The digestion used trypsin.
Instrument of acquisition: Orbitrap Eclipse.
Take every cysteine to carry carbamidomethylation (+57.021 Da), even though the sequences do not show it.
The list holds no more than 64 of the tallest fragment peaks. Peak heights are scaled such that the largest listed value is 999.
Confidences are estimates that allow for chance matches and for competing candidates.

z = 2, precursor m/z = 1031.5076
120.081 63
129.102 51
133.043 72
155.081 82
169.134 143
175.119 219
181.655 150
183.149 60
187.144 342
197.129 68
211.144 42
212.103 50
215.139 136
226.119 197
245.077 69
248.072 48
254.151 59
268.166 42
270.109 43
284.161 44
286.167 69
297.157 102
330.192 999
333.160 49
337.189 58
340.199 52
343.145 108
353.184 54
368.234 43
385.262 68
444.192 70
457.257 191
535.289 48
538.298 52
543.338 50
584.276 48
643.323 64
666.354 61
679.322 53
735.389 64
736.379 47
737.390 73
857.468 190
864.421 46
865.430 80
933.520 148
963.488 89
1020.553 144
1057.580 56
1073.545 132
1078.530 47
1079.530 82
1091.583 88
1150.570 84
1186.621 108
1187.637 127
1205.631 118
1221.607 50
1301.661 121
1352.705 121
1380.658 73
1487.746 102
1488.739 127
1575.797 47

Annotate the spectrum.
[(175.119, "y1 +R"), (385.262, "y3 +PI"), (543.338, "y5 +GT"), (857.468, "y7 +WQ"), (1073.545, "y9 +TD"), (1186.621, "y10 +L"), (1301.661, "y11 +D"), (1487.746, "y12 +W"), (215.139, "b2 +TL"), (368.234, "y3-NH3"), (197.129, "b2-H2O"), (444.192, "b4-H2O"), (187.144, "a2"), (133.043, "imm(C(cam))"), (1488.739, "y12 isotope")]

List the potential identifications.
1. TLCSIWDLTDWQGTPIR, probability 99%